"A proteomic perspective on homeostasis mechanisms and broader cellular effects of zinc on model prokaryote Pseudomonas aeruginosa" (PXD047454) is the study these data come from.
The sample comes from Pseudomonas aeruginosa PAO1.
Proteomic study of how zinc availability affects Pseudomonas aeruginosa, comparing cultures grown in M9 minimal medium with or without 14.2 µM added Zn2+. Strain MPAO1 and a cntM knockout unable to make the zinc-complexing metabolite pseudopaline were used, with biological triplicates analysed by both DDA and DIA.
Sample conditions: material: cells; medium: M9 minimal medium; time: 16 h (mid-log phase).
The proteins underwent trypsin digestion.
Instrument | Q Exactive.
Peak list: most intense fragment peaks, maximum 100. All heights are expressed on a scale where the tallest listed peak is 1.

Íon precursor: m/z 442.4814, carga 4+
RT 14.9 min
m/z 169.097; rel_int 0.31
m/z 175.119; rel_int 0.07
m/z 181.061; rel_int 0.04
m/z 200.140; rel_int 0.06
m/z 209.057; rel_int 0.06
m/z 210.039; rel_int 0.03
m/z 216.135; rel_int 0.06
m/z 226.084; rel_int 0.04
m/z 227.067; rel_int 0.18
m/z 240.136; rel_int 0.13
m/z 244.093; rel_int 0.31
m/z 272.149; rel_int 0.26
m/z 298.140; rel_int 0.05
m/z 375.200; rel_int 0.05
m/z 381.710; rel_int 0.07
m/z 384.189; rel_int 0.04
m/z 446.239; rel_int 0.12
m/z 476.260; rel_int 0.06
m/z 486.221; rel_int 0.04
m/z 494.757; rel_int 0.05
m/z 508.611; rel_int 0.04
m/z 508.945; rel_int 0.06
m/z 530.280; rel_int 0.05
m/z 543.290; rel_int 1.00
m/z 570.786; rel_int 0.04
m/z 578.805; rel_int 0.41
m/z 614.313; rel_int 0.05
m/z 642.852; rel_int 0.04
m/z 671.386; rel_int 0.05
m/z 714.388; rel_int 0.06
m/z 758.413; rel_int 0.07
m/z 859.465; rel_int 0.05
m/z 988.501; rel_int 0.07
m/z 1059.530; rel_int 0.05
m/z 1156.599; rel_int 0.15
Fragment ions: 175.12 is y1 +R, 375.20 is y3 +AE, 446.24 is y4 +A, 543.29 is y5 +P, 272.15 is y5^2, 671.39 is y6 +K, 758.41 is y7 +S, 859.47 is y8 +T, 988.50 is y9 +E, 494.76 is y9^2, 530.28 is y10^2 +A, 1156.60 is y11 +P, 578.81 is y11^2, 642.85 is y12^2 +K, 476.26 is y14^3 +AA, 508.61 is y15^3 +P, 381.71 is y15^4, 244.09 is b2 +DQ, 226.08 is b2-H2O, 227.07 is b2-NH3, 169.10 is internal PA, 200.14 is internal AK, 216.14 is internal SK, 240.14 is internal PAA, 298.14 is internal PAE, 486.22 is internal PAETS, 614.31 is internal PAETSK, 508.95 is y15^3+i
Ranked matches:
1) DQPAAKPAETSKPAAER (confidence 99%)
Modifications: none | Formula: C74H123N23O27 | Calculated monoisotopic mass: 1765.8959 Da | Error: +0.3 ppm | Bonds covered: 13 of 16 | Source protein: Ribonuclease E (rne, Q9HZM8) | Location: 569-585 | Order taken from the database: D1-Q2, A15-E16